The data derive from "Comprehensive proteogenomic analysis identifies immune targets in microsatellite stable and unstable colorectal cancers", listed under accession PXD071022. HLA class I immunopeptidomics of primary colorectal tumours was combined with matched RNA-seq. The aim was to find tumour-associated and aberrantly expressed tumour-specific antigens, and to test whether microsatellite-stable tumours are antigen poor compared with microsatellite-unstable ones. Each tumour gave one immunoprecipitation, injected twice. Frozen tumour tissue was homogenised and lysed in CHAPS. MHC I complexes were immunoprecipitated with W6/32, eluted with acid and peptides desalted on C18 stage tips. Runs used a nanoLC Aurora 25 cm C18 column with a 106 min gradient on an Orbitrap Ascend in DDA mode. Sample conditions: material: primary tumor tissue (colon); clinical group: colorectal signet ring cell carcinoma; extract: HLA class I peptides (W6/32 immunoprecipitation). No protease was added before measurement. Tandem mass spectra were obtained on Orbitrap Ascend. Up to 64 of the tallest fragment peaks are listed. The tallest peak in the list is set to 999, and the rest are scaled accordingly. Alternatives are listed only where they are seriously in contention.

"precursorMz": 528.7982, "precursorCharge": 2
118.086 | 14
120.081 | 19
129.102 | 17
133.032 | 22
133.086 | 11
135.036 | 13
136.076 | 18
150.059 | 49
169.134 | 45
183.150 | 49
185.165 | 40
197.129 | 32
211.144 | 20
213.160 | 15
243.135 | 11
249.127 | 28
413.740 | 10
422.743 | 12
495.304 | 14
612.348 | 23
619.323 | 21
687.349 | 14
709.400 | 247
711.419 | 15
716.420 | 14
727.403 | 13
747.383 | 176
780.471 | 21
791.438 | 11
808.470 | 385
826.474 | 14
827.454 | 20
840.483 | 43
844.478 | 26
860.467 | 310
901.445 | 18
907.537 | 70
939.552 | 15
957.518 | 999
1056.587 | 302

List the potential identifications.
VPLQRVDVM
Assignment confidence: secure

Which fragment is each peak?
y1 at 150.06 | a2 at 169.13 | int(PL-CO) at 183.15 | b2 at 197.13 | int(PL) at 211.14 | y2 at 249.13 | int(PLQR) at 495.30 | y5 at 619.32 | int(PLQRVD) at 709.40 | y6 at 747.38 | a7 at 780.47 | b7-NH3 at 791.44 | b7 at 808.47 | y7 at 860.47 | b8 at 907.54 | y8 at 957.52 | p at 1056.59
Another precursor seems to contribute: VLQEKIEVV, charge 2, m/z 528.82; its peaks: y1 at 118.09 | b2 at 213.16 | y6 at 716.42 | b7 at 840.48 | y7 at 844.48 | b8 at 939.55